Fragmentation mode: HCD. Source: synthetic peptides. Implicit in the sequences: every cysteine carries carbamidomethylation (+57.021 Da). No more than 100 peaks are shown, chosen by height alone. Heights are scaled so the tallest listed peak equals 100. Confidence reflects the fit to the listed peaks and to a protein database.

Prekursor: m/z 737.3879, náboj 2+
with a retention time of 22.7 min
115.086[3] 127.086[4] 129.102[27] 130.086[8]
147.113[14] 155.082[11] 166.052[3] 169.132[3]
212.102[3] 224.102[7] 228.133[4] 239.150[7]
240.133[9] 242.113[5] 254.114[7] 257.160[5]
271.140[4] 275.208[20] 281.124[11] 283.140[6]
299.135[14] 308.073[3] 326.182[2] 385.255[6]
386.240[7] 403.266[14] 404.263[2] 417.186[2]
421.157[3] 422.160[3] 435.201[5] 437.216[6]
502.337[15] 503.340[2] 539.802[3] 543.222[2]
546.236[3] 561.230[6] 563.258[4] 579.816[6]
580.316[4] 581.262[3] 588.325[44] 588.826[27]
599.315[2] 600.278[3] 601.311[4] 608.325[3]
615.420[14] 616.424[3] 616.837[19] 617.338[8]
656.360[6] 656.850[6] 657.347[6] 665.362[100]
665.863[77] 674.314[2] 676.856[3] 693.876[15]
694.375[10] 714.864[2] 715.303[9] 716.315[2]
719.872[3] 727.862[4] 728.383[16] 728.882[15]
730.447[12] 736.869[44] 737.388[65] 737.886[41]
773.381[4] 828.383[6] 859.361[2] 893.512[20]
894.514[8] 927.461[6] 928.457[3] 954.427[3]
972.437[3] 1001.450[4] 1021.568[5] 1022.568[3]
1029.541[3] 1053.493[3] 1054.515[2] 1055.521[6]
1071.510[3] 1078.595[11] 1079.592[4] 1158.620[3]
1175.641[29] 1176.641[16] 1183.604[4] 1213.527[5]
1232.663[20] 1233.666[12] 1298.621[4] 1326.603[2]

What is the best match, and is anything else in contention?
SGPGPGQYDIVQKK [very high]

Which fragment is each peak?
127.09 (int. GP-CO); 129.10 (y1-H2O); 130.09 (y1-NH3); 147.11 (y1); 155.08 (int. GP); 212.10 (int. GPG); 224.10 (b3-H2O); 228.13 (int. VQ); 242.11 (b3); 257.16 (int. QK); 271.14 (a4); 275.21 (y2); 281.12 (b4-H2O); 283.14 (int. PGQ); 299.14 (b4); 385.26 (y3-H2O); 386.24 (y3-NH3); 403.27 (y3); 435.20 (b6-H2O); 437.22 (int. PGPGQ); 502.34 (y4); 503.34 (y4 isotope); 539.80 (y9 2+); 561.23 (int. PGQYD); 563.26 (b7-H2O); 579.82 (y10-NH3 2+); 580.32 (y10-NH3 2+ isotope); 588.33 (y10 2+); 588.83 (y10 2+ isotope); 600.28 (int. PGPGQY); 608.33 (y11-NH3 2+); 615.42 (y5); 616.42 (y5 isotope); 616.84 (y11 2+); 617.34 (y11 2+ isotope); 656.36 (y12-H2O 2+); 656.85 (y12-NH3 2+); 657.35 (y12-NH3 2+ isotope); 665.36 (y12 2+); 665.86 (y12 2+ isotope); 674.31 (int. PGQYDI); 693.88 (y13 2+); 694.38 (y13 2+ isotope); 728.38 (parent-H2O 2+); 728.88 (parent-H2O 2+ isotope); 730.45 (y6); 737.39 (parent 2+); 737.89 (parent 2+ isotope); 859.36 (b9); 893.51 (y7); 894.51 (y7 isotope); 954.43 (b10-H2O); 972.44 (b10); 1021.57 (y8); 1022.57 (y8 isotope); 1053.49 (b11-H2O); 1071.51 (b11); 1078.60 (y9); 1079.59 (y9 isotope); 1158.62 (y10-NH3); 1175.64 (y10); 1176.64 (y10 isotope); 1232.66 (y11); 1233.67 (y11 isotope)

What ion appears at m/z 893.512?
m/z 893.512 corresponds to y7, i.e. the last 7 residues (YDIVQKK), charge 1+.